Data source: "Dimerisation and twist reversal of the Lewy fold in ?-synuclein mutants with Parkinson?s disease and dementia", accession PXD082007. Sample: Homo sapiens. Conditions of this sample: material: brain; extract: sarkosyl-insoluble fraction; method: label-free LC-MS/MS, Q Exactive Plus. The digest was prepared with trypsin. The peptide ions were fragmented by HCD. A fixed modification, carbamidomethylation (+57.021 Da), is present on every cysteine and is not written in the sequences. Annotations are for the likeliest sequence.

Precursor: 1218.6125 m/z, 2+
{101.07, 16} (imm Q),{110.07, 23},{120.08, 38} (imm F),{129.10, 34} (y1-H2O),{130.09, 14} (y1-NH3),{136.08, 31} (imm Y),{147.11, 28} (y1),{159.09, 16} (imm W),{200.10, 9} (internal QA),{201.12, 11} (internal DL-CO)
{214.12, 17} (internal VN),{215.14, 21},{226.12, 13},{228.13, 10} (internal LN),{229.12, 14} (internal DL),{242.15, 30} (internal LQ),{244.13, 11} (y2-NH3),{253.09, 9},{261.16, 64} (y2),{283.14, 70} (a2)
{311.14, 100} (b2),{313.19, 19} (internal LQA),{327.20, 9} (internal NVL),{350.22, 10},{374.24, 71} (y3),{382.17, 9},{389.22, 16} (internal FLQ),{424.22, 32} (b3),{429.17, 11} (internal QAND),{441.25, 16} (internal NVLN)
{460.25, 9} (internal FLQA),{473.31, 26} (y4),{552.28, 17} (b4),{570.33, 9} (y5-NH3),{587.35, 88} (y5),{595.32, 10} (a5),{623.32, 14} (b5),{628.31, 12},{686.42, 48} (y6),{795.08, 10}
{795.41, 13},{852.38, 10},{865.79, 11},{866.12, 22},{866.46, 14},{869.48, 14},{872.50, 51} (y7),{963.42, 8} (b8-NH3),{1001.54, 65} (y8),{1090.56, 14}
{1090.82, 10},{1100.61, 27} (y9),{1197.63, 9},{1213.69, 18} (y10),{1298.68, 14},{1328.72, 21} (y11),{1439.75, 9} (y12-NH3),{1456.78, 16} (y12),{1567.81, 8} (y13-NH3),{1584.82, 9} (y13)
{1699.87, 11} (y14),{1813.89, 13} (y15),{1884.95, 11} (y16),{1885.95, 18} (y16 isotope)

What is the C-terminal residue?
It is lysine (K).

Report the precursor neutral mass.
Applying (m/z − 1.00728) × 2 yields 2435.210 Da.

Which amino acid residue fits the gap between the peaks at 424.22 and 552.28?
Taking the difference yields 128.06, in agreement with glutamine (Q), residue mass 128.06.

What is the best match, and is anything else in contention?
1. YFLQANDQQDLVEWVNVLNK | confident, 99%

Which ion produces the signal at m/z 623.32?
That's b5 at m/z 623.32, in other words the first 5 residues (YFLQA), charge 1+.